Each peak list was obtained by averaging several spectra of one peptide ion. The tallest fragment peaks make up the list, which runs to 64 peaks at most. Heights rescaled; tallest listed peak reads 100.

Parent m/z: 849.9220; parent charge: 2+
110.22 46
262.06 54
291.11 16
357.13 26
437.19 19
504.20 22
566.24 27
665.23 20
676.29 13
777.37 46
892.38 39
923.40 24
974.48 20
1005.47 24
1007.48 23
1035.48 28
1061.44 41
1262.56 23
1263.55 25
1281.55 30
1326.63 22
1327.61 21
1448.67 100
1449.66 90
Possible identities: {"HISVEQIDIC[Carbamidomethyl]EIDK": 0.99}
Modifications: carbamidomethylation on C10; Theoretical neutral mass: 1697.8294 Da; Matched intensity: 67%; Residues whose order the peaks leave open: H1-I2, S3-V4, E11-I12, D13-K14
Explained peaks: 1448.67 (y12), 1449.66 (y12 isotope), 262.06 (y2), 777.37 (y6), 892.38 (y7), 1035.48 (b9), 566.24 (b5), 357.13 (y3-H2O), 1005.47 (y8), 1262.56 (y10), 1007.48 (a9), 504.20 (y4), 437.19 (b4), 676.29 (b6-H2O)

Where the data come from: Sample organism: Zea mays. The spectra were recorded with HCD fragmentation. Fragment masses are of low resolution, good to about 0.5 m/z.